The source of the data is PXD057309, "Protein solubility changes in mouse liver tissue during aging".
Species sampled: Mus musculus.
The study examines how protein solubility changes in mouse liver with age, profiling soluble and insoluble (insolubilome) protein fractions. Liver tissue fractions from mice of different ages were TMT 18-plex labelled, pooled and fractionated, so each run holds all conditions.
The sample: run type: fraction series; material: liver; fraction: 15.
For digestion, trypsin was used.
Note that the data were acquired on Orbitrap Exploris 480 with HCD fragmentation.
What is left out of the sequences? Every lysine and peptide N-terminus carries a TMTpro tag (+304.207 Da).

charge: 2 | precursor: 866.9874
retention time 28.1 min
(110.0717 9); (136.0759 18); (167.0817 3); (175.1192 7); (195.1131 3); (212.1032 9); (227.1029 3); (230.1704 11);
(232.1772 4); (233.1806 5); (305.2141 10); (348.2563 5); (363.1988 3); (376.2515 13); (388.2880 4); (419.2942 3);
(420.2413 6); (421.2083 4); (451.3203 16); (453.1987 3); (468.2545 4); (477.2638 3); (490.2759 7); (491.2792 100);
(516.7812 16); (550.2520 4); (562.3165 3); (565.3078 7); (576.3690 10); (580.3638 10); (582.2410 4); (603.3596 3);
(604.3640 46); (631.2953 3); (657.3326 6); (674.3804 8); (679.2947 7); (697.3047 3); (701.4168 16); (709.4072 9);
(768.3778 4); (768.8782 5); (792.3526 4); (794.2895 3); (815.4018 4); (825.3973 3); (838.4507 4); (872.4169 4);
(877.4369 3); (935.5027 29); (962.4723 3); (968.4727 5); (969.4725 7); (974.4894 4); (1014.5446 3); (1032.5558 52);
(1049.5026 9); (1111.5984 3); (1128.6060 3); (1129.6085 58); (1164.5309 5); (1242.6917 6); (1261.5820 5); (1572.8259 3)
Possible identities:
1) ADLPPPEEEK	near certain
PTMs: only the fixed ones; Elemental formula: C65[13C]14H127N13[15N]4O25; Mass error: +3.6 ppm; Matched intensity: 70%; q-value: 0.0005; From protein: Evolutionarily conserved signaling intermediate in Toll pathway, mitochondrial (Ecsit, Q9QZH6); Organism: Mus musculus; Neutral mass: 1731.960 Da
Explained peaks:
ion	m/z
int. PP	195.1131
int. PE	227.1029
cleaved tag	305.2141
a1	348.2563
b1	376.2515
int. PPPE	421.2083
y1	451.3203
int. PPEE	453.1987
y5 2+	468.2545
b2	491.2792
y6 2+	516.7812
int. PPPEE	550.2520
y7 2+	565.3078
a3	576.3690
y2	580.3638
int. PPEEE	582.2410
b3	604.3640
int. PPPEEE	679.2947
b4	701.4168
y3	709.4072
y4	838.4507
y5	935.5027
y6-H2O	1014.5446
y6	1032.5558
y7-H2O	1111.5984
y7	1129.6085
y8	1242.6917